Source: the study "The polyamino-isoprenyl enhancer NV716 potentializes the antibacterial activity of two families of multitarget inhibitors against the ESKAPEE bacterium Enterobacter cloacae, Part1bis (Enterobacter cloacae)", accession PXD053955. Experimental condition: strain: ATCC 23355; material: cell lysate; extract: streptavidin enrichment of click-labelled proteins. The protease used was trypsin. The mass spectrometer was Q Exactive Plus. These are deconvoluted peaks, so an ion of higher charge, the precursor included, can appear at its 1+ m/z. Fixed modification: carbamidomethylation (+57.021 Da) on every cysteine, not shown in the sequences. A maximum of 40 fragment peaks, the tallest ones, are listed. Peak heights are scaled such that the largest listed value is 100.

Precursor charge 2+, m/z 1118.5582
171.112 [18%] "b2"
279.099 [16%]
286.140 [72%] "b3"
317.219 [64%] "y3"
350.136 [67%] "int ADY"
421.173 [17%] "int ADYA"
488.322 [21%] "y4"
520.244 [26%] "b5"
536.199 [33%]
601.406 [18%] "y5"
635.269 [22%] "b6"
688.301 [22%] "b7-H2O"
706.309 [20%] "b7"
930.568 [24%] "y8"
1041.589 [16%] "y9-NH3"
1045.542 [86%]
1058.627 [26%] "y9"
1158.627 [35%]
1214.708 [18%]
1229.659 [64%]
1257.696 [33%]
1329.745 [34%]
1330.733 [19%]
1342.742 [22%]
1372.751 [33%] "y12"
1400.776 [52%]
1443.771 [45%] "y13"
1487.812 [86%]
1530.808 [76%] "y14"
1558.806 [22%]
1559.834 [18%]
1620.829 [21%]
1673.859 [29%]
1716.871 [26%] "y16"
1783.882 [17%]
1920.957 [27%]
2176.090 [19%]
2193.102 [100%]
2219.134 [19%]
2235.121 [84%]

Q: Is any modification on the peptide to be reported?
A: Yes, the peptide bears carbamylation on K18.

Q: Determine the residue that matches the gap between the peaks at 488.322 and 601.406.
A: The separation is 113.084, consistent with leucine or isoleucine (L/I) at residue mass 113.084.

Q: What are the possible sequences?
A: VADYADASADAQQSELLK(+43.01)GLK
How sure: 90%
Lower-ranked matches: none

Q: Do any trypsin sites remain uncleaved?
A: None.

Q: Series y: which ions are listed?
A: y3, y4, y5, y8, y9, y12, y13, y14 and y16.

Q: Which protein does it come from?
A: Isoleucine--tRNA ligase (ileS, A0A7H8U9I7), residues 870 to 890.

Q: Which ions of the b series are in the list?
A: b2, b3, b5, b6 and b7.